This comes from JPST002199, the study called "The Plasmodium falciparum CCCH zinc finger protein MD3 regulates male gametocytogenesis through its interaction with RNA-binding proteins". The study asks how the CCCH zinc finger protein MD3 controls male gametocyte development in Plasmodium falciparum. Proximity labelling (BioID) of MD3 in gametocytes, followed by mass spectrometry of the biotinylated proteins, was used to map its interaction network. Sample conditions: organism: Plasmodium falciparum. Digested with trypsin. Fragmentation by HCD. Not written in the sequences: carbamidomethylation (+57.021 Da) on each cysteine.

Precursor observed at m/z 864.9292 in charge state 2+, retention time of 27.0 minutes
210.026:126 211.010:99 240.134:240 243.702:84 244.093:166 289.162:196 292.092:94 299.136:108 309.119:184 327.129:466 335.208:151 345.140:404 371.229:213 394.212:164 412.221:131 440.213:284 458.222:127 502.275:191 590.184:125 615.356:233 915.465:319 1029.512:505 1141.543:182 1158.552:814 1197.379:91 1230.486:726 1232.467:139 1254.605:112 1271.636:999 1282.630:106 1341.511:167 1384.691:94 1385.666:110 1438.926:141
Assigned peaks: 244.093 b2+ | 289.162 y2+ | 327.129 b3-H2O+ | 345.140 b3+ | 440.213 b4-H2O+ | 458.222 b4+ | 502.275 y4+ | 615.356 y5+ | 915.465 y8+ | 1029.512 y9+ | 1158.552 y10+ | 1254.605 y11-NH3+ | 1271.636 y11+
Shortlist:
1. ENTILENGNEINVNR: 0.99
PTMs: none; Calculated mass: 1727.8438 Da; Intensity explained: 58%; Bond coverage: 9 of 14; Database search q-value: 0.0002; Measured neutral mass: 1727.844 Da